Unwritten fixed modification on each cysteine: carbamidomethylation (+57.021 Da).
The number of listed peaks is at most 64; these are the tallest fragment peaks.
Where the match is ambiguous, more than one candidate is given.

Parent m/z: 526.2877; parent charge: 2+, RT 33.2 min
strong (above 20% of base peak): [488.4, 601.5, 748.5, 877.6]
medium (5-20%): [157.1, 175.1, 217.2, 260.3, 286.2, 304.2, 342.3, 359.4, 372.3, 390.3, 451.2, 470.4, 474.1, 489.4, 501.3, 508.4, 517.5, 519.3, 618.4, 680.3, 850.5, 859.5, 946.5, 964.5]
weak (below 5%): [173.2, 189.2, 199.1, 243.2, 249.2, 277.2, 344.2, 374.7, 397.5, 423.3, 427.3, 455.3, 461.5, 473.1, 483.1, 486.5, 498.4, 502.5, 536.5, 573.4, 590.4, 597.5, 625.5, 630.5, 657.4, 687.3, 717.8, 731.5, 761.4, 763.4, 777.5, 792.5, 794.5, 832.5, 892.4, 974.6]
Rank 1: SSEFIEVLK - 99%
PTMs: none
Chemical formula: C48H78N10O16
Precursor mass error: +1.1 ppm
Share of listed intensity explained: 70%
Cleavages seen: 7 of 8
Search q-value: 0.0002
Residues whose order the peaks leave open: L8-K9
Labelled peaks: b2-H2O 157.1; b2 175.1; y2-NH3 243.2; y2 260.3; b3-H2O 286.2; b3 304.2; y3-NH3 342.3; y3 359.4; a4 423.3; b4 451.2; y4-H2O 470.4; y4 488.4; y4 isotope 489.4; p-H2O++ 517.5; y5 601.5; y6-NH3 731.5; y6 748.5; b7 792.5; y7-H2O 859.5; y7 877.6; y8-H2O 946.5; y8 964.5

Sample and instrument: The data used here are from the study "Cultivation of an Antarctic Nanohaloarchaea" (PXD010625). Recorded for this sample: run type: fraction series; organism: Candidatus Nanohaloarchaeum antarcticus with Halorubrum lacusprofundi (enrichment co-culture); material: cells (whole cell protein extract); extract: SDS-PAGE gel slice, in-gel trypsin digest; fraction: gel slice 52-95 kDa. The sample was digested using trypsin. Source instrument: Orbitrap Fusion Lumos. MS2 resolution: low (0.5 m/z tolerance).